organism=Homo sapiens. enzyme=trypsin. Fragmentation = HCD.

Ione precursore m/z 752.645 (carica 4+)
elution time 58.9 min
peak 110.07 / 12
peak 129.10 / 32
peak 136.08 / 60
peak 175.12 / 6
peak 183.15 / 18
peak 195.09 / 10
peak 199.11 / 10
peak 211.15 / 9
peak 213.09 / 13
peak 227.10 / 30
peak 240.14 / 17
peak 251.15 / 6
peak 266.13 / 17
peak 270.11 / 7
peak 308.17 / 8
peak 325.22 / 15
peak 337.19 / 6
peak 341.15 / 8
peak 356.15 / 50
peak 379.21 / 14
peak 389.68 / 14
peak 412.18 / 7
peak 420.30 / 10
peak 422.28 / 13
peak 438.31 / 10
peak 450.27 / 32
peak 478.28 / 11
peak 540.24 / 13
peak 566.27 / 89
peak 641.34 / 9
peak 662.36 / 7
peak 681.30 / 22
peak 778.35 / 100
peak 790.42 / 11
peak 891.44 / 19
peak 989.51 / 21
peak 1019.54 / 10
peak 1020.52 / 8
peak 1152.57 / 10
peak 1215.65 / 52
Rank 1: (-17.03)-QKPLPDGAAQYYVAGHLPVKLPDYNNR [0.99]
Modifications: cyclisation to pyroglutamate on the N-terminus
Formula: C138H207N37O39
Calculated monoisotopic mass: 3006.5352 Da
Explained intensity: 80%
Organism: Homo sapiens
Interpreted peaks:
peak 110.07 / 12 "H immonium"
peak 129.10 / 32 "?"
peak 136.08 / 60 "Y immonium"
peak 175.12 / 6 "y1"
peak 183.15 / 18 "int(PL-CO)"
peak 195.09 / 10 "int(GH)"
peak 199.11 / 10 "?"
peak 211.15 / 9 "int(PL)"
peak 213.09 / 13 "int(PD)"
peak 227.10 / 30 "?"
peak 240.14 / 17 "b2"
peak 251.15 / 6 "int(HL)"
peak 266.13 / 17 "int(AGH)"
peak 270.11 / 7 "int(PDG)"
peak 308.17 / 8 "int(GHL)"
peak 325.22 / 15 "int(PVK)"
peak 337.19 / 6 "b3"
peak 341.15 / 8 "int(PDGA)"
peak 356.15 / 50 "?"
peak 379.21 / 14 "int(AGHL)"
peak 389.68 / 14 "y6²⁺"
peak 412.18 / 7 "int(PDGAA)"
peak 420.30 / 10 "?"
peak 422.28 / 13 "a4"
peak 438.31 / 10 "int(LPVK)"
peak 450.27 / 32 "b4"
peak 478.28 / 11 "?"
peak 540.24 / 13 "int(PDGAAQ)"
peak 566.27 / 89 "y4"
peak 641.34 / 9 "?"
peak 662.36 / 7 "b6"
peak 681.30 / 22 "y5"
peak 778.35 / 100 "y6"
peak 790.42 / 11 "b8"
peak 891.44 / 19 "y7"
peak 989.51 / 21 "b10"
peak 1019.54 / 10 "y8"
peak 1020.52 / 8 "?"
peak 1152.57 / 10 "b11"
peak 1215.65 / 52 "y10"